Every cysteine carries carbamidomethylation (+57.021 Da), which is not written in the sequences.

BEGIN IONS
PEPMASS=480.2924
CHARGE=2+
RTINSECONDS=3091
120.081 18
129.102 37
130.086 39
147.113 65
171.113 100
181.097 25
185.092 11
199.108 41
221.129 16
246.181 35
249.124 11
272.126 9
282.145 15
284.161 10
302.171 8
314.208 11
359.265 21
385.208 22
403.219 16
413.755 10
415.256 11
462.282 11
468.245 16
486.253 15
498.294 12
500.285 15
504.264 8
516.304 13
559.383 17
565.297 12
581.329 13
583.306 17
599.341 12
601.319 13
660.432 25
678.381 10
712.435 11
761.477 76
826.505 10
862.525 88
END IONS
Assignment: PTTTSLLVK
Assignment confidence: 99%
Precursor mass error: +0.4 ppm; Backbone bonds with an ion: 7 of 8; Termini: one end was not made by the enzyme; Order not fixed by the main ion series: S5-L6
Peak identities: a2 = 171.11; y8 = 862.53; y7 = 761.48; y1 = 147.11; b2 = 199.11; y1-NH3 = 130.09; y1-H2O = 129.10; y2 = 246.18; b2-H2O = 181.10; y6 = 660.43; y3 = 359.27; b6-H2O = 583.31; y5 = 559.38; internal-TTSL = 403.22; b3-H2O = 282.15; b6 = 601.32; internal-SLL = 314.21; internal-TSLL = 415.26; internal-TSL-H2O = 284.16; internal-TSL = 302.17

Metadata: Sample conditions: organism: Metallosphaera javensis; material: whole cells; treatment: none (host monoculture). Enzymatic digestion was performed using trypsin. Instrument: Orbitrap Exploris 480, HCD.